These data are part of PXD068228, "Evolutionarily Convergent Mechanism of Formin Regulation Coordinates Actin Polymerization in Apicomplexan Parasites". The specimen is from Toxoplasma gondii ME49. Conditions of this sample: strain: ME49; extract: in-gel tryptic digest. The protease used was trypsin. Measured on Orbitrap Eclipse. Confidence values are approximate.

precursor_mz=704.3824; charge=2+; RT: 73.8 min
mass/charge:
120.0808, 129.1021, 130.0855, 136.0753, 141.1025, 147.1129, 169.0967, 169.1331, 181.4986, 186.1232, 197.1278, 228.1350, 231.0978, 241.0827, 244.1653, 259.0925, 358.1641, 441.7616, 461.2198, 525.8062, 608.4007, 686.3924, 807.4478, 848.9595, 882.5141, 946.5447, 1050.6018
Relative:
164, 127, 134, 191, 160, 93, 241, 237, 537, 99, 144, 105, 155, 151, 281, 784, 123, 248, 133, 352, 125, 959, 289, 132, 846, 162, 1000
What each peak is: [(147.1129, "y1"), (244.1653, "y2"), (686.3924, "y6"), (882.5141, "y8"), (441.7616, "y8²⁺"), (1050.6018, "y10"), (525.8062, "y10²⁺"), (259.0925, "b2"), (358.1641, "b3"), (129.1021, "y1-H2O"), (130.0855, "y1-NH3"), (241.0827, "b2-H2O"), (231.0978, "a2"), (141.1025, "int(PA-CO)"), (169.0967, "int(PA)"), (169.1331, "int(VP-CO)"), (197.1278, "int(VP)")]
First choice: EEVPAPVPMTLPK [0.99]
Formula: C64H106N14O19S; Theoretical neutral mass: 1406.7479 Da; Matched intensity: 76%; Cleavages seen: 6 of 12; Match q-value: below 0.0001; Protein: Immune mapped protein 2 N-terminal domain-containing protein (TGME49_255420, A0A125YPB5); Observed mass: 1406.750 Da